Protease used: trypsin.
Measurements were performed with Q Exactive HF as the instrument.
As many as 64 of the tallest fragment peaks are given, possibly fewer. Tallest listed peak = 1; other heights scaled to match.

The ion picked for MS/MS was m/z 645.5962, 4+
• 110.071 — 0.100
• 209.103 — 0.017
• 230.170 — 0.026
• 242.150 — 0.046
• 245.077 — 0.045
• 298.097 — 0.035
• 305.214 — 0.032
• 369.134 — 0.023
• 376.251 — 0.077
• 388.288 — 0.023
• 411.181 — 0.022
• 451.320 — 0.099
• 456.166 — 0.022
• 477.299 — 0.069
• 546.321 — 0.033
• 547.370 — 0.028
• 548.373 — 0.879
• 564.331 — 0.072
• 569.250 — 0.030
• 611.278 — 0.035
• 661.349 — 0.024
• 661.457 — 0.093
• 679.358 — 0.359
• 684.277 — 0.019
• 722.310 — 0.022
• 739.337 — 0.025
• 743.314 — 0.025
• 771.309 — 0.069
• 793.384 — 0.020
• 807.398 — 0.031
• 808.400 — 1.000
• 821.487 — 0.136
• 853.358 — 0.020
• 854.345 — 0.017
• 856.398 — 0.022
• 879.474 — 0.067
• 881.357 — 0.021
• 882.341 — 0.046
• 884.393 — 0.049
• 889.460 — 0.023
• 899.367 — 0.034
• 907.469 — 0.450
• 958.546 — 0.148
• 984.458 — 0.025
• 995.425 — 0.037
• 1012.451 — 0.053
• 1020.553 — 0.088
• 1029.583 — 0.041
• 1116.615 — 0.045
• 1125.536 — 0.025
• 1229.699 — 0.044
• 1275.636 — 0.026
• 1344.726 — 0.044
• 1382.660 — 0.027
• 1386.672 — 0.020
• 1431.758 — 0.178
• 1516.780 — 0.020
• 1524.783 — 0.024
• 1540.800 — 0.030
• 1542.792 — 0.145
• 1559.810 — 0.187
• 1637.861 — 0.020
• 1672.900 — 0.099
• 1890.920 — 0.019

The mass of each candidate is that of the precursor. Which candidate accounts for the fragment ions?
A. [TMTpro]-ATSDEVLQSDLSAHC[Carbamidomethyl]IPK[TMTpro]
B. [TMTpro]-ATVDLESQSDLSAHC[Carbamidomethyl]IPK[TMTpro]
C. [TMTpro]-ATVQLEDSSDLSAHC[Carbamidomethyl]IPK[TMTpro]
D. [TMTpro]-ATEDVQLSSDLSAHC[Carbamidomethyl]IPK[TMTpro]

The answer is A. Matched b and y ions: 19 for A, 14 for B, 12 for C and 12 for D.

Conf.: 0.99
Fragment annotation: 110.071 = imm H, 209.103 = int AH, 242.150 = int LQ, 245.077 = int DE, 298.097 = int HC[Carbamidomethyl], 305.214 = tag ion, 369.134 = int AHC[Carbamidomethyl], 376.251 = b1, 411.181 = int HC[Carbamidomethyl]I, 451.320 = y1, 456.166 = int SAHC[Carbamidomethyl], 477.299 = b2, 546.321 = b3-H2O, 548.373 = y2, 564.331 = b3, 661.349 = b4-H2O, 661.457 = y3, 679.358 = b4, 808.400 = b5, 821.487 = y4, 879.474 = a6, 889.460 = b6-H2O, 907.469 = b6, 958.546 = y5, 1020.553 = b7, 1029.583 = y6, 1116.615 = y7, 1229.699 = y8, 1344.726 = y9, 1431.758 = y10, 1542.792 = y11-NH3, 1559.810 = y11, 1672.900 = y12